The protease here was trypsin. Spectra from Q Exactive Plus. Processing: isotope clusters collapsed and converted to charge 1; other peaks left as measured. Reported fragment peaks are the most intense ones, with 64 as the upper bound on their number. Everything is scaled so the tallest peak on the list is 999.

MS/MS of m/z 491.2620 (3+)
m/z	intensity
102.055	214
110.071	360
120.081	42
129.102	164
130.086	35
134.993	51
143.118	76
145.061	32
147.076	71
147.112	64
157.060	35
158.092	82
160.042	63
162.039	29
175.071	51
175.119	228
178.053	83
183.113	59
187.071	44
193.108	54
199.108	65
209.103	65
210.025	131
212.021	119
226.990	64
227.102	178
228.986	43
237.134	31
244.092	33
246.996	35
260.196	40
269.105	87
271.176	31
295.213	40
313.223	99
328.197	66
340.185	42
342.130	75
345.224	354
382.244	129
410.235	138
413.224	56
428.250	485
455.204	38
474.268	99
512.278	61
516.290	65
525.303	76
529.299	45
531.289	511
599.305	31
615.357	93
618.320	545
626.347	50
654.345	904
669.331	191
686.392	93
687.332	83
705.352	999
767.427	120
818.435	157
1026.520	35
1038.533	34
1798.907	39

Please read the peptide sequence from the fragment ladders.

The precursor's neutral mass is 1470.764 Da, given m/z 491.2620 and charge 3+.

Beginning at water plus a proton (19.018), read the y ions from the C-terminus:
y1 175.119: +156.101 = R
y3 345.224: +170.105 = a gap (could be A + V, or G + L/I, in either order)
y4 474.268: +129.044 = E
y5 531.289: +57.021 = G
y6 618.320: +87.031 = S
y7 705.352: +87.032 = S
y8 818.435: +113.083 = L/I
Delta (MH+ - last y): 653.34 = an unresolved gap

b ladder, read from the N-terminal end, beginning with a proton (1.007):
b ion 313.223: +312.216 = maybe R + R
b ion 428.250: +115.027 = D
b ion 525.303: +97.053 = P
b ion 654.345: +129.042 = E
b ion 767.427: +113.082 = L/I

Partial sequence: <312.216>DPELSSGE<170.105>R. Each L may be isoleucine.

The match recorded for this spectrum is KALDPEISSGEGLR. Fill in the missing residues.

312.216 = KAL (calculated 312.216)
170.105 = GL (calculated 170.106)
The peptide's calculated mass is 1470.768 Da.

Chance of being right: 99%
What each peak is:
102.055  imm E
145.061  int SG
147.076  int SS-28
157.060  int SS-18
158.092  y1-17
175.071  int SS
175.119  y1
183.113  b2-17
187.071  int GE
199.108  int PE-28
227.102  int PE
244.092  int GEG
271.176  y2-17
295.213  b3-18
313.223  b3
328.197  y3-17
340.185  int PEI
342.130  int DPE
345.224  y3
410.235  b4-18
428.250  b4
474.268  y4
525.303  b5
531.289  y5
618.320  y6
626.347  a6
654.345  b6
705.352  y7
767.427  b7
818.435  y8
1026.520  y10-18